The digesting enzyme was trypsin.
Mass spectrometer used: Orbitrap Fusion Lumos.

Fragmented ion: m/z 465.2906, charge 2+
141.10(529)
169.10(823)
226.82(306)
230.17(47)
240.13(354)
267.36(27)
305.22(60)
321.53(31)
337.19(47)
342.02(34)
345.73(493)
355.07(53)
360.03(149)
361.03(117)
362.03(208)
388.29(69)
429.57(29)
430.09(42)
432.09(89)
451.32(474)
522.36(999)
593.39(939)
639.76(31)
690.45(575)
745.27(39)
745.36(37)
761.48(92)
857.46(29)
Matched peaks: 451.32 is y1 | 522.36 is y2 | 593.39 is y3 | 690.45 is y4 | 345.73 is y4^2 | 761.48 is y5 | 169.10 is b2 | 240.13 is b3 | 337.19 is b4 | 141.10 is a2 | 305.22 is intact tag
Call: APAPAAK[+304.2071]
How sure: 98%
PTMs: a TMTpro tag on K7
Molecular formula: C36[13C]7H73N9[15N]2O11
Mass error: -0.0 ppm
Matched intensity: 80%
Organism: Bdellovibrio bacteriovorus
Neutral mass: 928.567 Da